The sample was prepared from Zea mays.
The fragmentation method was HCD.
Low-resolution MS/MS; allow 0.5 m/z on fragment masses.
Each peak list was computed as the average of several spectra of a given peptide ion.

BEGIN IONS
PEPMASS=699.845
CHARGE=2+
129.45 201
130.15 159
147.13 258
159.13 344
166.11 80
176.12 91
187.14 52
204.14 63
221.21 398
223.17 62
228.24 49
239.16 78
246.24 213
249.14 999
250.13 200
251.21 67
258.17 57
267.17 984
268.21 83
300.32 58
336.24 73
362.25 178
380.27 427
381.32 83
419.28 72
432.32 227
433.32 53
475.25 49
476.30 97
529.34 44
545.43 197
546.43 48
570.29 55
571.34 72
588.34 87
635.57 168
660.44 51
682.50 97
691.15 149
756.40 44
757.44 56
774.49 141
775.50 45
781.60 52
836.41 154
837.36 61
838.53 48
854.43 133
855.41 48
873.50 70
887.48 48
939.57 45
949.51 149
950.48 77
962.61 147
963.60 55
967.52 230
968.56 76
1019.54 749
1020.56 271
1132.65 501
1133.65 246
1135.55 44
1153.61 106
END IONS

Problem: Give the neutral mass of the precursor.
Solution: Neutral mass = 2 × (m/z − 1.00728) = 1397.675 Da.

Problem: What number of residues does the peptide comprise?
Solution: Residue count: 12.

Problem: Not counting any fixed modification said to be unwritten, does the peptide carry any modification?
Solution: Nope.

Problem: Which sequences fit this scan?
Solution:
  EHLGGMNDLWVK	high, 99%

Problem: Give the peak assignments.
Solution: 130.15 is y1-17; 147.13 is y1; 159.13 is imm. W; 228.24 is y2-18; 239.16 is a2; 246.24 is y2; 249.14 is b2-18; 267.17 is b2; 362.25 is b3-18; 380.27 is b3; 381.32 is b3 13C; 419.28 is b4-18; 432.32 is y3; 433.32 is y3 13C; 476.30 is b5-18; 545.43 is y4; 546.43 is y4 13C; 635.57 is y11(2+); 660.44 is y5; 691.15 is prec-18(2+); 756.40 is y6-18; 757.44 is y6-17; 774.49 is y6; 775.50 is y6 13C; 836.41 is b8-18; 854.43 is b8; 855.41 is b8 13C; 887.48 is y7-18; 939.57 is a9; 949.51 is b9-18; 962.61 is y8; 963.60 is y8 13C; 967.52 is b9; 968.56 is b9 13C; 1019.54 is y9; 1020.56 is y9 13C; 1132.65 is y10; 1133.65 is y10 13C; 1135.55 is b10-18; 1153.61 is b10